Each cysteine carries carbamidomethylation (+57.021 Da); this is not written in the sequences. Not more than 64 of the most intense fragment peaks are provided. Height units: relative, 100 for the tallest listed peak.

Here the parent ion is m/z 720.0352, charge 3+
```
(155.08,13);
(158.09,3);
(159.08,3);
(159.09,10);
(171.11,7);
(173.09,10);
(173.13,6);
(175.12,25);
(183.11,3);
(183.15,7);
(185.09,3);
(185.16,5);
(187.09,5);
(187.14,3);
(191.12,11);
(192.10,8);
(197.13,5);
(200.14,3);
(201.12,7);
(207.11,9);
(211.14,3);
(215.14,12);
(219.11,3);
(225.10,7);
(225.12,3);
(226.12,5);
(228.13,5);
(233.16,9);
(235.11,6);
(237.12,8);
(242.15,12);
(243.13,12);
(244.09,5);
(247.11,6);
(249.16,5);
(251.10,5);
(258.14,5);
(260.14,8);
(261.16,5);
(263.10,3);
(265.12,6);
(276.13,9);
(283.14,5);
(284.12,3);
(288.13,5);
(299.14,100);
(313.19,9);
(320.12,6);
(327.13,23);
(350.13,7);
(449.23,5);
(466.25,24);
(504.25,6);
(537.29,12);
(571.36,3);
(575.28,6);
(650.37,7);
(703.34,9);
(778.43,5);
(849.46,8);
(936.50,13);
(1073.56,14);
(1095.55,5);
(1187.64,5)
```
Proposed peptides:
1. YYADFGLAAIHSAQLAPGHR | highly likely
Calculated mass: 2157.0756 Da | Error: +3.8 ppm | Intensity explained: 57% | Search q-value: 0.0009 | Precursor neutral mass: 2157.084 Da | Stretches of unproven order: A3-I10, P17-H19
Assignments: [(155.08, "int PG"), (158.09, "y1-NH3"), (159.08, "int SA"), (171.11, "int GL"), (175.12, "y1"), (207.11, "int YA-CO"), (225.10, "int HS"), (226.12, "int APG"), (235.11, "int YA"), (242.15, "int QL"), (263.10, "int DF"), (299.14, "a2"), (313.19, "int AQL"), (320.12, "int DFG"), (327.13, "b2"), (350.13, "int YAD"), (449.23, "y4-NH3"), (466.25, "y4"), (537.29, "y5"), (650.37, "y6"), (778.43, "y7"), (849.46, "y8"), (936.50, "y9"), (1073.56, "y10")]

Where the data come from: The proteins had been digested by trypsin. Instrument: Q Exactive; fragmentation: HCD.